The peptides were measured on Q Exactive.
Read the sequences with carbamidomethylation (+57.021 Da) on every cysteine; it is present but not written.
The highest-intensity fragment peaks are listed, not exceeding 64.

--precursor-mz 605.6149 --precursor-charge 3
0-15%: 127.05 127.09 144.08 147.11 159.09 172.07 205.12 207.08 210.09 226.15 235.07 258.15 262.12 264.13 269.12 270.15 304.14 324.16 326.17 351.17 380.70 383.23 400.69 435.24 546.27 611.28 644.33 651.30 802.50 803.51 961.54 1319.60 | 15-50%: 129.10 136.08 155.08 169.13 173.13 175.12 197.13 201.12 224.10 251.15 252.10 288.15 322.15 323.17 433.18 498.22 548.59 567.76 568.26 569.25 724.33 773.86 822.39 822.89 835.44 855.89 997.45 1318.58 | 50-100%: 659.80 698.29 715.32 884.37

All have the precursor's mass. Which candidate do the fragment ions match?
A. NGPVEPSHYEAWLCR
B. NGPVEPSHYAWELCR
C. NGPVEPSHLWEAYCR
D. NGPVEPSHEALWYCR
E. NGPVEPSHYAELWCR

Choose C, NGPVEPSHLWEAYCR. How many b and y ions match? 11 for A, 11 for B, 15 for C, 12 for D and 11 for E.

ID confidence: 0.99
Explained peaks: [(659.80, "y10++"), (884.37, "y6+"), (715.32, "y11-H2O++"), (698.29, "y5+"), (997.45, "y7+"), (169.13, "internal-PV-CO"), (252.10, "b3-NH3+"), (569.25, "y4+"), (568.26, "y8++ M+1"), (567.76, "y8++"), (724.33, "y11++"), (1318.58, "y10+"), (197.13, "internal-PV"), (175.12, "y1+"), (822.89, "y13++ M+1"), (136.08, "Y immonium"), (322.15, "internal-PSH"), (773.86, "y12++"), (548.59, "y13+++"), (251.15, "internal-HL"), (155.08, "internal-GP"), (822.39, "y13++"), (498.22, "y3+"), (351.17, "b4-NH3+"), (326.17, "internal-PVE"), (172.07, "b2+"), (269.12, "b3+"), (1319.60, "y10+ M+1"), (435.24, "internal-PSHL"), (127.09, "internal-GP-CO"), (144.08, "a2+"), (159.09, "W immonium"), (400.69, "b8-H2O++"), (611.28, "y9++"), (304.14, "internal-PSH-H2O")]